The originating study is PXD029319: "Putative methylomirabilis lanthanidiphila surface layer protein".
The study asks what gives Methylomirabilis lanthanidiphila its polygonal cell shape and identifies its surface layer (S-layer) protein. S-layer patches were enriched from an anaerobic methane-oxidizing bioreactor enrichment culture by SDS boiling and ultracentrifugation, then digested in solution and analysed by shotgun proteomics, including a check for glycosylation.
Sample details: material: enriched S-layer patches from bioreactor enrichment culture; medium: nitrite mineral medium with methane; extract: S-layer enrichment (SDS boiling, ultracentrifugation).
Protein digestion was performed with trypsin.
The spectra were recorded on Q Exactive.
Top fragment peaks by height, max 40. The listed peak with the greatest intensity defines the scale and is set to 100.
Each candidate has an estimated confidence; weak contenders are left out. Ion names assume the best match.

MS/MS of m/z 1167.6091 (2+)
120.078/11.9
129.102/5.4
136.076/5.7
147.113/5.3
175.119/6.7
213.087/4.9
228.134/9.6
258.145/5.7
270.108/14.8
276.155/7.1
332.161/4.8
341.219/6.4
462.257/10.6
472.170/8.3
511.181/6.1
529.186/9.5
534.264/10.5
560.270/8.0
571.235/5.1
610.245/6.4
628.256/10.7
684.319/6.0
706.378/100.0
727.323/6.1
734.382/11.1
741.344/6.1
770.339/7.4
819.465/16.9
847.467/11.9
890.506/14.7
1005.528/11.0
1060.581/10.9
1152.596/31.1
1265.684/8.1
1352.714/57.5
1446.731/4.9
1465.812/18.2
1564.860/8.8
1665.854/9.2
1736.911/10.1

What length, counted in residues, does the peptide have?
It has 23 residues.

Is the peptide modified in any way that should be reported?
Yes, the peptide bears deamidation on N15.

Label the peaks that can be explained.
y1 +K 147.113 | y2 +E 276.155 | y4 +SV 462.257 | y6 +PF 706.378 | y7 +L 819.465 | y8 +A 890.506 | y9 +N[Deamidated] 1005.528 | y10 +F 1152.596 | y11 +I 1265.684 | y12 +S 1352.714 | y13 +I 1465.812 | y14 +V 1564.860 | y16 +GD 1736.911 | b9 770.339 | y1-H2O 129.102 | y2-H2O 258.145 | internal-PD 213.087 | internal-AVG 228.134 | internal-GPD 270.108 | internal-PFS 332.161 | internal-PDSGD 472.170 | internal-PFSVE 560.270 | internal-PDSGDV 571.235 | immonium F 120.078

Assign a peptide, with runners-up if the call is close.
AAVGPDSGDVISIFN[Deamidated]ALPFSVEK
Estimated confidence: 90%

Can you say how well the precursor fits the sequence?
Calculated m/z: 1167.5968; error: +10.5 ppm.

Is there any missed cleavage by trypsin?
Count: 0.

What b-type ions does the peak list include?
b9.